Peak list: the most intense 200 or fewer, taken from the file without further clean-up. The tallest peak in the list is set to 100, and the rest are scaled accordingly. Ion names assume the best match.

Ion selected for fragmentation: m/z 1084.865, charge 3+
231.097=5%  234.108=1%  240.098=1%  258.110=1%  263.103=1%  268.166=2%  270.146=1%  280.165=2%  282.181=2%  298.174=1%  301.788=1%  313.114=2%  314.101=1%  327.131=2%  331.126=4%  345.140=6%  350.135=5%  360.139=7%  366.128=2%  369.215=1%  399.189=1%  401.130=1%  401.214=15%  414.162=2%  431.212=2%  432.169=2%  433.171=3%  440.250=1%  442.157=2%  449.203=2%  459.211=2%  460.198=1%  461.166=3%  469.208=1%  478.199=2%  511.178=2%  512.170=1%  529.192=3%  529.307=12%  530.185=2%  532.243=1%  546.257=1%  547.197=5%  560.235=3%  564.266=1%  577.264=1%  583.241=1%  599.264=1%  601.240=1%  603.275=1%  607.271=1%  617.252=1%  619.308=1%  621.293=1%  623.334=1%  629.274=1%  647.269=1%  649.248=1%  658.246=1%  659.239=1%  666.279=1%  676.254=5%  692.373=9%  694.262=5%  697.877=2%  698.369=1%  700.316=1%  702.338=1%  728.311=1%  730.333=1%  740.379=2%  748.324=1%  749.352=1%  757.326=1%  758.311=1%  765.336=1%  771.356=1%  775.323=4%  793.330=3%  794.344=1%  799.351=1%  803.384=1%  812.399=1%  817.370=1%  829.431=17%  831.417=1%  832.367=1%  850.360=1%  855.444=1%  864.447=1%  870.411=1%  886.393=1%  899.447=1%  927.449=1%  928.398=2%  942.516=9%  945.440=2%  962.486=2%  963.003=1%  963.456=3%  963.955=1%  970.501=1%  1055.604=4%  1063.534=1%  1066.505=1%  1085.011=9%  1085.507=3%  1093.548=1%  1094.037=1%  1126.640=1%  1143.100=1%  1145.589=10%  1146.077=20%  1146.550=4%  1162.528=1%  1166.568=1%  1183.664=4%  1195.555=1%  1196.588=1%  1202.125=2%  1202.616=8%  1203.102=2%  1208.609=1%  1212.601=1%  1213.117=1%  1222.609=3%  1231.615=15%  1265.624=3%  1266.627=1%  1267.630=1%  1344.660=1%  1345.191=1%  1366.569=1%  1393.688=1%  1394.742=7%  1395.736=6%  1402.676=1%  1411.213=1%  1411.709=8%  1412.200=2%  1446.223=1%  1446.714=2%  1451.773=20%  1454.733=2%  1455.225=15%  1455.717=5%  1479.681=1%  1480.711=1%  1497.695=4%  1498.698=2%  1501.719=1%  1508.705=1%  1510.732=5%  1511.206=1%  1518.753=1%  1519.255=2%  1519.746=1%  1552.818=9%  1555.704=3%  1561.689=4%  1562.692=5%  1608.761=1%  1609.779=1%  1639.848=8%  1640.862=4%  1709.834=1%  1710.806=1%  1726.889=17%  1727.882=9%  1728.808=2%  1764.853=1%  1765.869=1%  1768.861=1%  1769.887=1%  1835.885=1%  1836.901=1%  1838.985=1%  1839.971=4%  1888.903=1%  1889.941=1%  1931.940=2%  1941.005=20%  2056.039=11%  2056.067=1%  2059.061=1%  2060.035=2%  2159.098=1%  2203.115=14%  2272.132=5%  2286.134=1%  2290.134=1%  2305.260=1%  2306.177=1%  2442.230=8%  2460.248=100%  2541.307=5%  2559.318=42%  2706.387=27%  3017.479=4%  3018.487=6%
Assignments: y3 +PER 401.214; y4 +K 529.307; y5 +Y 692.373; y6 +H 829.431; y7 +I 942.516; y8 +I 1055.604; y9 +A 1126.640; y10 +G 1183.664; y12 +PN 1394.742; y12^2 697.877; y13 +G 1451.773; y14 +T 1552.818; y15 +S 1639.848; y16 +S 1726.889; y17 +I 1839.971; y18 +T 1941.005; y19 +D 2056.039; y20 +F 2203.115; y21 +S 2290.134; y21^2 1145.589; y22^2 +L 1202.125; y23 +G 2460.248; y24 +V 2559.318; y25 +F 2706.387; y26^2 +D 1411.213; y27^2 +S 1454.733; y28^2 +Q 1518.753; b3 +SEQ 345.140; b4 +S 432.169; b5 +D 547.197; b6 +F 694.262; b7 +V 793.330; b8 +G 850.360; b9 +L 963.456; y6-17 812.399; y16-17 1709.834; y16-17^2 855.444; y18-17^2 962.486; y20-17^2 1093.548; y21-18 2272.132; y23-18 2442.230; y24-18 2541.307; y25-17^2 1345.191; y26-17^2 1402.676; y27-17^2 1446.223; b3-18 327.131; b4-18 414.162; b5-18 529.192; b6-18 676.254; b7-18 775.323; b9-18 945.440; b14-18 1508.705; a7 765.336; int EQ-18 240.098; int EQ 258.110; int DF 263.103; int QSD-18 313.114; int QSD 331.126; int SDF 350.135; int SDFV 449.203; y12 isotope 1395.736; y27-17^2 isotope 1446.714; y28^2 isotope 1519.255; y28^2 2nd isotope 1519.746; y15 isotope 1640.862; y16 isotope 1727.882
Suggested sequence: SEQSDFVGLSFDTISSTGPNGAIIHYKPER [very strong]
Modified residues: none; Calculated mass: 3251.5735 Da; Explained intensity: 65%; Organism: Sordaria macrospora; Measured neutral mass: 3251.573 Da; Residues whose order the peaks leave open: S1-E2, P19-N20, P28-R30

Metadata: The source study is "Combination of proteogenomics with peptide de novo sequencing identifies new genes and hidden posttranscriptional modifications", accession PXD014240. The sample was taken from Sordaria macrospora. Experimental condition: strain: R19027 (wild type); genotype: wild type; genome: PRJNA391581; material: mycelium; time: 7 days; medium: BMM liquid medium; method: trypsin digestion, pH 8. The enzyme used for digestion was trypsin.